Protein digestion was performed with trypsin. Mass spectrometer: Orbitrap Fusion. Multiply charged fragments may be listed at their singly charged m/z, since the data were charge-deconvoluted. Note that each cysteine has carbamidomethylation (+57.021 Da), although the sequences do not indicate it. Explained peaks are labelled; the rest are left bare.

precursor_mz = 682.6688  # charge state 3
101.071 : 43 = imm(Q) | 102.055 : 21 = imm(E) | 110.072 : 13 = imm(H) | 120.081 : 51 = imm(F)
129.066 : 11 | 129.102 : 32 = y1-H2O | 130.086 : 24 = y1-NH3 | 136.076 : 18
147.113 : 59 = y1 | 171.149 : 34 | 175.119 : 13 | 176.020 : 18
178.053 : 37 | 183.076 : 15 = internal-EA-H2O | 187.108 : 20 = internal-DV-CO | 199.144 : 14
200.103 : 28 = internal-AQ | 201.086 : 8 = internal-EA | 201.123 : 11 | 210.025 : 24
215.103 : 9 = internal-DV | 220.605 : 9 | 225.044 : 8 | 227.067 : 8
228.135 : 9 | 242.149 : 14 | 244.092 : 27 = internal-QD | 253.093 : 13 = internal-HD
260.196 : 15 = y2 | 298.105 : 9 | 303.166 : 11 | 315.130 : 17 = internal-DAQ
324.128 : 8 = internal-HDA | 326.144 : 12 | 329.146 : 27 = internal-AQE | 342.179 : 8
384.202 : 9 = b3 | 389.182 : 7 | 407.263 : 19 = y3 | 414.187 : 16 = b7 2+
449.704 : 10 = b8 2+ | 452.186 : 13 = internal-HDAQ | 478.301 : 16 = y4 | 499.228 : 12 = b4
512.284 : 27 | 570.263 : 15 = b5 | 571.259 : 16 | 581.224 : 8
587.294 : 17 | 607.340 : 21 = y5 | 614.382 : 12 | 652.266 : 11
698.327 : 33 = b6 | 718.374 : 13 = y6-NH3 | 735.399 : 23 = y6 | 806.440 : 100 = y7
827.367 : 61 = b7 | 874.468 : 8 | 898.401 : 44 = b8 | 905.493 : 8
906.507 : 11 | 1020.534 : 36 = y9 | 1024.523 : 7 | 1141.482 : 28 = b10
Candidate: FVHDAQEAQDVAQEAFIK
How sure: high, 99%
Alternative assignments: none
Theoretical neutral mass: 2044.9854 Da; Bond coverage: 15 of 17; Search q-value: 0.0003; Measured neutral mass: 2044.985 Da; Order not fixed by the main ion series: F1-H3